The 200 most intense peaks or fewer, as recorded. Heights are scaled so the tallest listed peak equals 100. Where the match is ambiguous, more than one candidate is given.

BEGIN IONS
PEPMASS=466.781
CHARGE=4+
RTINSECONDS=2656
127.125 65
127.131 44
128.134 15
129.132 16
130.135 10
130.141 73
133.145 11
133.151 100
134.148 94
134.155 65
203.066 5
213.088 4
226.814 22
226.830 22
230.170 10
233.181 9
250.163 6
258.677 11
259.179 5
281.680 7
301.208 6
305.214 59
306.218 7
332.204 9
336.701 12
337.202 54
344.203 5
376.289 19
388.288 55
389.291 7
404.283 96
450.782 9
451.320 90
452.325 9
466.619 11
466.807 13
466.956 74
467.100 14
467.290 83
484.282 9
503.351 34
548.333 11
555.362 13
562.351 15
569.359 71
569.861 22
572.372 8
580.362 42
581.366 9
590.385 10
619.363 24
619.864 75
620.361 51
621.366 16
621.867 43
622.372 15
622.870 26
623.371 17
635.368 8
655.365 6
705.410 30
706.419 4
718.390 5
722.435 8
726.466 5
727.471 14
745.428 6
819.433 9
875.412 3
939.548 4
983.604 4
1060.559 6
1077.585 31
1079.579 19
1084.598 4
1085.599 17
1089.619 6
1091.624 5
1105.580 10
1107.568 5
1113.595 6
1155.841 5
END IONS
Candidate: [TMTpro]-VVSDK[TMTpro]M[Oxidation]EK[TMTpro] (confidence 0.99)
Modified residues: a TMTpro tag on the N-terminus, a TMTpro tag on K5, oxidation on M6 and a TMTpro tag on K8
Monoisotopic mass: 1863.0957 Da
Explained intensity: 53%
Bond coverage: 7 of 7
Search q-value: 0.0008
Measured neutral mass: 1863.095 Da
Labelled peaks: reporter ion 127.125; reporter ion 127.131; reporter ion 128.134; reporter ion 129.132; reporter ion 130.135; reporter ion 130.141; reporter ion 133.145; reporter ion 133.151; reporter ion 134.148; reporter ion 134.155; y2-H2O++ 281.680; intact tag 305.214; intact tag isotope 306.218; a1+ 376.289; b1+ 404.283; prec-CH4SO++++ 450.782; y1+ 451.320; y1+ isotope 452.325; b2+ 503.351; y2-H2O+ 562.351; b5++ 569.359; b5++ isotope 569.861; b3-H2O+ 572.372; y2+ 580.362; y2+ isotope 581.366; b3+ 590.385; internal-SDK[TMTpro] 635.368; b4+ 705.410; b4+ isotope 706.419

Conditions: Protease used: trypsin. These spectra were measured on Orbitrap Fusion Lumos.